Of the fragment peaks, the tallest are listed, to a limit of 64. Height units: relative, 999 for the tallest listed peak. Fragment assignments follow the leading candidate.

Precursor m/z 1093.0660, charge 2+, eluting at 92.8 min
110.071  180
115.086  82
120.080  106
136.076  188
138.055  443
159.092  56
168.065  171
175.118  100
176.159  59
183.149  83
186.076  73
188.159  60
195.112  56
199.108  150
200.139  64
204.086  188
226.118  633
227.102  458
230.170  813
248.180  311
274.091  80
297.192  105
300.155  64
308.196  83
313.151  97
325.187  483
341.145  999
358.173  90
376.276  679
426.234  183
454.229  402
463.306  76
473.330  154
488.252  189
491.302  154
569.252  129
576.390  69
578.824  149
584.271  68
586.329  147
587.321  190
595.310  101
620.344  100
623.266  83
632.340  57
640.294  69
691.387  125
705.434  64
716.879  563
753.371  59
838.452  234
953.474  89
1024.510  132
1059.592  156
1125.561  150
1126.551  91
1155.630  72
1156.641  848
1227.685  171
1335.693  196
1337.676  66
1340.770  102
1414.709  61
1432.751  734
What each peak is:
mz,ion
376.276,y1 +K[+229.1629]
491.302,y2 +D
620.344,y3 +E
691.387,y4 +A
838.452,y5 +F
953.474,y6 +D
1024.510,y7 +A
1125.561,y8 +T
1335.693,y10 +PL
1432.751,y11 +P
716.879,y11^2
300.155,b3 +DAI
640.294,b6 +PEN
753.371,b7 +L
623.266,b6-NH3
308.196,int. LPP
325.187,int. NLP
341.145,int. PEN
454.229,int. IPEN
595.310,int. PPLTAD
120.080,immonium F
230.170,cleaved tag
Top candidate: DAIPENLPPLTADFAEDK[+229.1629]
Est. probability: 0.99
Mods: a TMT 6/10/11-plex tag on K18
Mass error: +1.0 ppm
Intensity explained: 49%
Backbone bonds with an ion: 12 of 17
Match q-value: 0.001
Source protein: Albumin (ALB, P02769)
Location: 319-336
Species: Bos taurus
Neutral mass: 2184.117 Da
Residues whose order the peaks leave open: D1-I3, P4-N6, P9-L10

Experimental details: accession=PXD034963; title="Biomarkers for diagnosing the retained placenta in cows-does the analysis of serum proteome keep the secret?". The sample was prepared from Bos taurus. The study asked whether the serum proteome of dairy cows reveals biomarkers of retained placenta. Serum collected 12-24 h after calving from 9 cows with retained placenta and 6 with physiologic puerperium was compared by TMT-labelled LC-MS/MS, with each run holding five samples plus a pooled internal standard. Protease: trypsin. Spectrometer: Q Exactive.